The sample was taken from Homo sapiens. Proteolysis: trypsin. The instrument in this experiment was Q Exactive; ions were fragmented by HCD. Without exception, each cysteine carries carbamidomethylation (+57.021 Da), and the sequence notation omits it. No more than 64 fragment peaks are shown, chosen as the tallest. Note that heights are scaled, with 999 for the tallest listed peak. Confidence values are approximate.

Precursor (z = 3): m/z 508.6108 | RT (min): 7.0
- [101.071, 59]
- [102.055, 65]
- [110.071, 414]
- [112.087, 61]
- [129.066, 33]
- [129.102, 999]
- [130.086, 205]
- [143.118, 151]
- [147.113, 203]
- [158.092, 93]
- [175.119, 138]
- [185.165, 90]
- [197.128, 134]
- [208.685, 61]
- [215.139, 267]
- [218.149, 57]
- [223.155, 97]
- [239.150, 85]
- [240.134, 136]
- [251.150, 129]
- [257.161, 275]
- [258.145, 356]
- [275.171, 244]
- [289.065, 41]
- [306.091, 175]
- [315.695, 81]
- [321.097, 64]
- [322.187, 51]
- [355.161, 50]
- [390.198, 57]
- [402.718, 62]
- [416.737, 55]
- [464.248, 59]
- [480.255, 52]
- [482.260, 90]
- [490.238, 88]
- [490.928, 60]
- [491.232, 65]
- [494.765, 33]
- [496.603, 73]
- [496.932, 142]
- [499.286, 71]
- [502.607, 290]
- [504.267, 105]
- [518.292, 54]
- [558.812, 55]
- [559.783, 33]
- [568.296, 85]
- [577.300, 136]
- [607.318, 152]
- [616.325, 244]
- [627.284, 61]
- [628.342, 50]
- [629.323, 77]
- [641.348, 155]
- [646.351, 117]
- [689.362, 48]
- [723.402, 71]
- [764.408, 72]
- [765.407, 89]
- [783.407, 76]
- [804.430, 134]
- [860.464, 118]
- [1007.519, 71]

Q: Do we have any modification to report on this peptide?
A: No, there is none to report.

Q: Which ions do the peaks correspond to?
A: 101.07 [Q immonium]; 102.06 [a1]; 110.07 [H immonium]; 129.10 [y1-H2O]; 130.09 [y1-NH3]; 147.11 [y1]; 215.14 [a2]; 223.16 [internal LH-CO]; 251.15 [internal LH]; 257.16 [y2-H2O]; 258.15 [y2-NH3]; 275.17 [y2]; 390.20 [y3]; 482.26 [b4-H2O]; 494.77 [b8-H2O^2]; 499.29 [internal LKEQ]; 502.61 [precursor-H2O^3]; 504.27 [y8-NH3^2]; 518.29 [y4]; 558.81 [b9-H2O^2]; 568.30 [y9-H2O^2]; 577.30 [y9^2]; 616.33 [b10-H2O^2]; 629.32 [y5-NH3]; 641.35 [y10^2]; 646.35 [y5]; 689.36 [b11^2]; 723.40 [b6-H2O]; 783.41 [y6]; 860.46 [b7-H2O]; 1007.52 [y8-NH3]

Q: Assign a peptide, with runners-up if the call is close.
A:
  ELKEQLHQKDQK | 99%